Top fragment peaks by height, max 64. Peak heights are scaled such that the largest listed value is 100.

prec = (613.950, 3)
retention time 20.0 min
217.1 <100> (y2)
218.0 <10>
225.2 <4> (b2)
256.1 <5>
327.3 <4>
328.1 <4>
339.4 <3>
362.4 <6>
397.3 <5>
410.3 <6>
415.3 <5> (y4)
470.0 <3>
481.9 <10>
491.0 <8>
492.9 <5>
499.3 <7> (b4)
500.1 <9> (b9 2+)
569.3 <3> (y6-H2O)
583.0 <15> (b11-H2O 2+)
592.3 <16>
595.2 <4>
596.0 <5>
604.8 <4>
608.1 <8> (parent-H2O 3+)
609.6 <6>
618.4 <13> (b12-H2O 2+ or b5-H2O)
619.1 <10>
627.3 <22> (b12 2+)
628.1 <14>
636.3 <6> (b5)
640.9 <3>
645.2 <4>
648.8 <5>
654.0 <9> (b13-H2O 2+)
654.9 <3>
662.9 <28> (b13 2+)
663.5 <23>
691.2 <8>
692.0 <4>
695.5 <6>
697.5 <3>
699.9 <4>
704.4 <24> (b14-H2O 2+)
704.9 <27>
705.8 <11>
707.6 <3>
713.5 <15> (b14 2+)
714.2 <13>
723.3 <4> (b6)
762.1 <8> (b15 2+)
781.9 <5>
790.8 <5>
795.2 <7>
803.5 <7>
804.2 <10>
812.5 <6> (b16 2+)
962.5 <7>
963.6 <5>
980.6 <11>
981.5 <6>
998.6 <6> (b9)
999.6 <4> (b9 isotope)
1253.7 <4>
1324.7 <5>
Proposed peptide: HSHHHSSSTPSAATPTPT
Reliability: near certain
Modified residues: none
Elemental formula: C76H114N26O28
Monoisotopic mass: 1838.8296 Da
Backbone bonds with an ion: 10 of 17
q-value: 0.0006
Specificity: one end was not made by the enzyme

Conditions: The specimen is from Arabidopsis thaliana. Enzymatic digestion was performed using trypsin. Spectra were recorded on Orbitrap Fusion using HCD fragmentation. The fragment scans are low resolution (about ±0.5 m/z).